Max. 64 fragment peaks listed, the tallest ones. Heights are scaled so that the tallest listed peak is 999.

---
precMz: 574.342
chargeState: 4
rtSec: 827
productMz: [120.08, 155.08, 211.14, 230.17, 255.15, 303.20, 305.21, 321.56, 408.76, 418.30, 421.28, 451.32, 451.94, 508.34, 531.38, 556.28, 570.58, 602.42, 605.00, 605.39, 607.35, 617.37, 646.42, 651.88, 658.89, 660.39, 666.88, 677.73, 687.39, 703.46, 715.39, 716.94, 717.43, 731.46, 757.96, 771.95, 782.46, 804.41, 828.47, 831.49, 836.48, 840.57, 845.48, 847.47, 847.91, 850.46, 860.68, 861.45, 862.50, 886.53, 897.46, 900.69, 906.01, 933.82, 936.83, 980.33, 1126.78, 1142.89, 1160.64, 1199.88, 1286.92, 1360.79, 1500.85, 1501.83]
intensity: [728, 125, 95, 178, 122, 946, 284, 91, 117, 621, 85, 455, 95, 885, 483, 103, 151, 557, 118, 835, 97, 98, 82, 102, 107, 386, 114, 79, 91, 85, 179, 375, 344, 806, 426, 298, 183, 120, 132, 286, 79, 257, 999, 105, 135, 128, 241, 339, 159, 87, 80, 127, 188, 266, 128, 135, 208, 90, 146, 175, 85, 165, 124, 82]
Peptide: [+304.2071]-ILAEMLSNRPIFPGK[+304.2071], very strong, 99%
Chemical formula: C93[13C]14H178N22[15N]4O26S; Calculated mass: 2293.3477 Da; Explained intensity: 60%; Bonds covered: 11 of 14; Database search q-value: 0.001; Observed mass: 2293.339 Da; Order not fixed by the main ion series: S7-R9, P10-I11
Fragment annotation: {"120.08": "imm. F", "155.08": "int PG", "211.14": "int PI", "303.20": "y3^2+", "305.21": "tag ion", "418.30": "b1", "451.32": "y1", "508.34": "y2", "531.38": "b2", "602.42": "b3", "605.39": "y3", "651.88": "y9-17^2+", "660.39": "y9^2+", "666.88": "b9^2+", "703.46": "a4", "716.94": "y10^2+", "731.46": "b4", "771.95": "b11^2+", "782.46": "y11^2+", "836.48": "b12-18^2+", "845.48": "b12^2+", "862.50": "b5"}

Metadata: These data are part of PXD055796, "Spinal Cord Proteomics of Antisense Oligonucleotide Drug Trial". The analysed material came from Homo sapiens. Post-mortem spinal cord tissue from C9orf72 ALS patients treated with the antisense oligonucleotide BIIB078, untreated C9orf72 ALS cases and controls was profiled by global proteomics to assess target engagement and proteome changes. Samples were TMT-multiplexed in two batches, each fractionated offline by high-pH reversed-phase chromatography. The sample: run type: fraction series; material: spinal cord tissue; extract: high-pH reversed-phase peptide fraction; fraction: 60. Cleaved with trypsin. Fragmentation by HCD; spectra measured on Orbitrap Astral.